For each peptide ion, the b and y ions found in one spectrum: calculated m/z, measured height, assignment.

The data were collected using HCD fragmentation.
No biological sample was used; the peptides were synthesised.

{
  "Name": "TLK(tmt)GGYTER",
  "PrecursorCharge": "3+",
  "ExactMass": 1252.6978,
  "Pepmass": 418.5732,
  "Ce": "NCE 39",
  "m_z": [175.119, 215.139, 286.702, 304.162, 405.209, 520.290, 568.273, 572.397, 576.832, 625.294, 682.315],
  "intensity": [46, 9, 1, 4, 14, 100, 12, 2, 9, 9, 32],
  "annotation": ["y1", "b2", "b3++", "y2", "y3", "y7++", "y4", "b3", "y8++", "y5", "y6"]
}

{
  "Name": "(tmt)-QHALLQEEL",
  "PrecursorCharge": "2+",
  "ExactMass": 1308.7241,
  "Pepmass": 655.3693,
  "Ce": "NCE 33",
  "m_z": [132.102, 261.145, 340.208, 358.229, 390.187, 396.750, 460.779, 495.288, 518.246, 525.301, 566.325, 589.822, 631.330, 679.409, 792.493, 920.552, 1049.594, 1178.637],
  "intensity": [14, 5, 100, 13, 6, 61, 99, 29, 6, 96, 63, 46, 2, 96, 79, 24, 9, 1],
  "annotation": ["y1", "y2", "b4++", "b1", "y3", "b5++", "b6++", "b2", "y4", "b7++", "b3", "b8++", "y5", "b4", "b5", "b6", "b7", "b8"]
}

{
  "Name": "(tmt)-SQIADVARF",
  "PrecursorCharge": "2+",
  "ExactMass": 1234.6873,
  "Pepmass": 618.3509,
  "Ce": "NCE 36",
  "m_z": [166.086, 317.202, 322.187, 393.224, 445.261, 492.293, 535.811, 558.345, 607.320, 629.382, 678.357, 744.409, 791.441, 843.477, 914.514, 919.500],
  "intensity": [7, 10, 3, 3, 23, 64, 19, 17, 4, 12, 8, 100, 7, 19, 12, 7],
  "annotation": ["y1", "b1", "y2", "y3", "b2", "y4", "b8++", "b3", "y5", "b4", "y6", "b5", "y7", "b6", "b7", "y8"]
}